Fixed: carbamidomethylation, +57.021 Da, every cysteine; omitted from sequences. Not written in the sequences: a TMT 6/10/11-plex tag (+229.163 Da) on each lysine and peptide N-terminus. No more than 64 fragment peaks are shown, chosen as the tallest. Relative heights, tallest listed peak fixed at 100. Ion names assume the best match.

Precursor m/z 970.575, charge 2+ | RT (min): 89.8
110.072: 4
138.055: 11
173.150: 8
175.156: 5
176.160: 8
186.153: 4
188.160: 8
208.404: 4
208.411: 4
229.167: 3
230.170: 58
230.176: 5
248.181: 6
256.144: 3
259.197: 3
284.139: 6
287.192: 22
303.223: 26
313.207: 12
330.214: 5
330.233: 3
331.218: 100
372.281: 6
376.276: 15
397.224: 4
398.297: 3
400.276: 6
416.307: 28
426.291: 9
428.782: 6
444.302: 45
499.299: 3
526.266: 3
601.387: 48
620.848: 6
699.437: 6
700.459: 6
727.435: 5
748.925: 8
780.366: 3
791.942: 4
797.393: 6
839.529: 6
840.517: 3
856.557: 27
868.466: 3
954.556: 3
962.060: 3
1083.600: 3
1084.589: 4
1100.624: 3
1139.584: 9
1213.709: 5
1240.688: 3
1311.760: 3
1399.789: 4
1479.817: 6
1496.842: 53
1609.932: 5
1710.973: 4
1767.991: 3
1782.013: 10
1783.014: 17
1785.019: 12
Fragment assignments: b1 331.22 | tag ion 230.17 | y10 1496.84 | y3 601.39 | b2 444.30 | a2 416.31 | y5 856.56 | a1 303.22 | y1 376.28 | b2-H2O 426.29 | y10++ 748.93 | b8++ 620.85 | int PWLEDR 797.39 | int PW 284.14 | a4 699.44 | y5-NH3 839.53 | y4 700.46 | y10-NH3 1479.82 | b4 727.44 | y8 1213.71 | y11 1609.93 | b7 1084.59 | int IPW 397.22 | y9 1399.79 | b5 840.52 | int PW-CO 256.14 | y7 1100.62 | precursor-NH3++ 962.06 | b8 1240.69 | int PWLE 526.27 | y6-NH3 954.56 | y7-NH3 1083.60
Candidate: TIPWLEDRVPQK
Probability: 99%
Chemical formula: C84[13C]8H148N20[15N]2O23; Explained intensity: 71%; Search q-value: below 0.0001; Measured neutral mass: 1939.135 Da; Residues whose order the peaks leave open: E6-D7, P10-Q11

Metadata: This one is from Homo sapiens. Sample details: run type: fraction series; material: cells; fraction: 6. Protein digestion was performed with trypsin. Setup: Q Exactive HF, HCD.